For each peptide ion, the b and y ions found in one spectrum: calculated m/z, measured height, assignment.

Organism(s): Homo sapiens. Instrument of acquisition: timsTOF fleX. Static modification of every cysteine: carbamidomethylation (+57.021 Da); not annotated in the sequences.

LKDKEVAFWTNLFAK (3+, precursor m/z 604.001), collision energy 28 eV
784.456 216 b7
832.446 999 b14++
879.472 250 y7
931.525 649 b8
1026.541 749 y8

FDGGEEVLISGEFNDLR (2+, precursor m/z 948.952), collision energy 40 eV
847.383 236 b8
850.405 118 y7
937.437 563 y8
960.467 999 b9
1047.499 127 b10
1050.521 590 y9
1163.605 245 y10

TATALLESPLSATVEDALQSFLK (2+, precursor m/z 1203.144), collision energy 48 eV
787.420 479 b8
884.472 448 b9
921.504 156 y8
997.556 489 b10
1050.547 395 y9
1084.589 291 b11
1149.615 999 y10
1155.626 281 b12

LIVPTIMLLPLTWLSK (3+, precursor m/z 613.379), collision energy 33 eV
747.440 999 y6
844.493 955 y7
881.553 222 b8
957.577 843 y8
1201.701 511 y10

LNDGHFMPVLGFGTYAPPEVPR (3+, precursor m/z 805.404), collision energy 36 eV
537.242 41 b5
591.292 178 b11++
684.310 195 b6
693.337 129 b13++
751.904 278 y14++
765.425 46 y7
800.430 174 y15++
860.911 50 b16++
909.438 129 b17++
912.403 133 b8
928.489 307 y8
1011.472 999 b9
1022.485 116 b19++
1029.536 692 y9
1036.525 307 y19++
1086.558 137 y10
1094.038 245 y20++
1124.556 41 b10
1181.577 153 b11
1233.626 58 y11
1290.648 220 y12
1328.646 199 b12
1403.732 54 y13